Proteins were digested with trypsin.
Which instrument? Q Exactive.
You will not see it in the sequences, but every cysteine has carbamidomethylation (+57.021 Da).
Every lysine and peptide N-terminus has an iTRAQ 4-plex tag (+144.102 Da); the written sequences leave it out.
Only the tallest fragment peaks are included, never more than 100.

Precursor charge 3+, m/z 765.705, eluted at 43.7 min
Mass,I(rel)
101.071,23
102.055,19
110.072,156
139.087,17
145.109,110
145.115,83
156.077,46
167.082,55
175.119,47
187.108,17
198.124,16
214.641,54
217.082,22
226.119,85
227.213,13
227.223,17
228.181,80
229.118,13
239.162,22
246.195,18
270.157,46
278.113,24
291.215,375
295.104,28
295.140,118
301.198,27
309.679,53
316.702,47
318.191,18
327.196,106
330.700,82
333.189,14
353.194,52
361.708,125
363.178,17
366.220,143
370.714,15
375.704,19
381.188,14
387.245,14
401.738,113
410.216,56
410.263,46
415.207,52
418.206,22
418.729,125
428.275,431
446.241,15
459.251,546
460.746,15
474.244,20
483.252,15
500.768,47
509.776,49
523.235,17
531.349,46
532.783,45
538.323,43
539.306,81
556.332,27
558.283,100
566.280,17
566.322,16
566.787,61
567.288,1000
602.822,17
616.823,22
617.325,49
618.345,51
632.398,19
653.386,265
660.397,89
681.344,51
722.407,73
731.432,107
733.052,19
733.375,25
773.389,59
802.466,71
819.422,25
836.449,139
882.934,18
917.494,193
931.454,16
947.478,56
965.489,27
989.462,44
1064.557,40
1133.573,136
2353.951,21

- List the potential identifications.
  NKEAADTDVENS[Phospho]PQHK [0.99]

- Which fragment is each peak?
  101.07 -> Imm-Q, 102.06 -> Imm-E, 110.07 -> Imm-H, 145.11 -> whole tag, 198.12 -> int(PQ-CO), 214.64 -> y2++, 217.08 -> int(DT), 226.12 -> int(PQ), 229.12 -> int(VE), 270.16 -> y3-NH3++, 291.22 -> y1, 327.20 -> y4++, 330.70 -> b3++, 361.71 -> y5-H3PO4++, 363.18 -> int(PQH), 366.22 -> b4++, 401.74 -> b5++, 410.26 -> y2-H2O, 418.73 -> y6-H3PO4++, 428.28 -> y2, 459.25 -> b6++, 483.25 -> y7-H3PO4++, 500.77 -> b7-H2O++, 509.78 -> b7++, 523.24 -> y7-H2O++, 531.35 -> b2, 532.78 -> y8-H3PO4++, 538.32 -> y3-H2O, 539.31 -> y3-NH3, 556.33 -> y3, 558.28 -> b8-H2O++, 567.29 -> b8++, 616.82 -> b9++, 632.40 -> a3, 653.39 -> y4, 660.40 -> b3, 681.34 -> b10++, 722.41 -> y5-H3PO4, 731.43 -> b4, 733.05 -> parent-H3PO4+++, 802.47 -> b5, 836.45 -> y6-H3PO4, 917.49 -> b6, 965.49 -> y7-H3PO4, 1064.56 -> y8-H3PO4, 1133.57 -> b8

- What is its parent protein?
  PIN2/TERF1-interacting telomerase inhibitor 1 (Pinx1, Q9CZX5), residues 222 to 237.

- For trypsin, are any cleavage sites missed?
  Count: 1. Location: after K2.

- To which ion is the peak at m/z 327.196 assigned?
  The m/z 327.196 peak is y4++, meaning the last 4 residues (PQHK), charge 2+.